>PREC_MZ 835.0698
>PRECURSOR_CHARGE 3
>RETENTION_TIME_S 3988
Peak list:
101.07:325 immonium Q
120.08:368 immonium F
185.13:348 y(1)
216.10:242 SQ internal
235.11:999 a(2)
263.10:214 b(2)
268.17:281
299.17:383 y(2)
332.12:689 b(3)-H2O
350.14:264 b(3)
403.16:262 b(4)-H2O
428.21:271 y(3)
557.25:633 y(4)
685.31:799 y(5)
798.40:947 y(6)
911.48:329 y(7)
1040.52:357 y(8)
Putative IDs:
  DFSALESQLQDTQELLQEENR(+10.01), probability 99%
Modified residues: a heavy SILAC label on R21; Molecular formula: C98[13C]6H165N25[15N]4O42; Calculated monoisotopic mass: 2502.1750 Da; Precursor error: +5.0 ppm; Matched intensity: 96%; Backbone bonds with an ion: 10 of 20; Protein match: Myosin-9 (MYH9, P35579); Position in protein: 1302-1322; Order taken from the database: D1-F2, A4-Q13

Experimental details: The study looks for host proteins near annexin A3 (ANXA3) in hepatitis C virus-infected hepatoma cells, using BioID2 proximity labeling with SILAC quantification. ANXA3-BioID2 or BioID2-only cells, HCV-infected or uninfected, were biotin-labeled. Recorded for this sample: organism: Homo sapiens; hepatitis C virus; strain: Huh7.5; material: cell lysate streptavidin pull-down; extract: biotinylated proteins, streptavidin enrichment, in-gel trypsin digest. enzyme=trypsin. MS/MS on Q Exactive, fragmentation by HCD.